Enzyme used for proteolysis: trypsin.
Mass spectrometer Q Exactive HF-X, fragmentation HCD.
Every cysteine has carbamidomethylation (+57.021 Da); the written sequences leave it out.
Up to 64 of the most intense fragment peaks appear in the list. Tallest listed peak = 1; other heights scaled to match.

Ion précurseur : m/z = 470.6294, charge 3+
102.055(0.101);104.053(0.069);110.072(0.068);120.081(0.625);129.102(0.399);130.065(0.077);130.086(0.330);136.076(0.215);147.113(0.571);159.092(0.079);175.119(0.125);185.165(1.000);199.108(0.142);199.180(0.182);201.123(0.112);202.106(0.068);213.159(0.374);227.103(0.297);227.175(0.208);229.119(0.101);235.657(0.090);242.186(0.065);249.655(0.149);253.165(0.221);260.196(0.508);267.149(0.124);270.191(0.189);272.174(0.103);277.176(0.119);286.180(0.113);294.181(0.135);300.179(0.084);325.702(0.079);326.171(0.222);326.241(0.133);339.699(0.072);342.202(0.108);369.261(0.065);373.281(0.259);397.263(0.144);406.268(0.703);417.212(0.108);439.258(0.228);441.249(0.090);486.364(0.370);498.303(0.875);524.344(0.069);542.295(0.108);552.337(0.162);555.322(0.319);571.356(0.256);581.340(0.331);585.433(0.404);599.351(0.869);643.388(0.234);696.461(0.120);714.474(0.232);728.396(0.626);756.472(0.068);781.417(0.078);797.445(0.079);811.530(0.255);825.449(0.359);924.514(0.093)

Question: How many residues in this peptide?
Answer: Its length is 12 residues.

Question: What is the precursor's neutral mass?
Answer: 1408.866 Da [(m/z − 1.00728) × 3].

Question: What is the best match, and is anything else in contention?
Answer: IRVETPEVLILK (high, 99%)

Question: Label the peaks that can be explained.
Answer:
- 102.06: imm(E)
- 129.10: y1-H2O
- 130.09: y1-NH3
- 147.11: y1
- 185.17: internal VL-CO
- 199.11: internal TP
- 199.18: internal LI-CO
- 201.12: internal VE-CO
- 213.16: internal VL
- 227.10: internal PE
- 227.18: internal LI
- 229.12: internal VE
- 242.19: y2-H2O
- 249.66: b4++
- 253.17: b2-NH3
- 260.20: y2
- 270.19: b2
- 300.18: b5++
- 326.17: internal PEV
- 326.24: internal VLI
- 339.70: b6-H2O++
- 342.20: internal EVL
- 369.26: b3
- 373.28: y3
- 397.26: y7-H2O++
- 406.27: y7++
- 439.26: internal PEVL
- 486.36: y4
- 498.30: b4
- 552.34: internal PEVLI
- 571.36: a5
- 581.34: b5-H2O
- 585.43: y5
- 599.35: b5
- 696.46: y6-H2O
- 714.47: y6
- 797.45: a7
- 811.53: y7
- 825.45: b7
- 924.51: b8

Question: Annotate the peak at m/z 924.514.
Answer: m/z 924.514 is labelled b8, which refers to the first 8 residues (IRVETPEV), charge 1+.

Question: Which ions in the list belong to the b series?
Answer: b2, b3, b4, b5, b7 and b8.

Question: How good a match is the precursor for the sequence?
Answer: theoretical_mz=470.6291; error=+0.7 ppm.

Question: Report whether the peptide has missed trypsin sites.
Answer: 1 missed: after R2.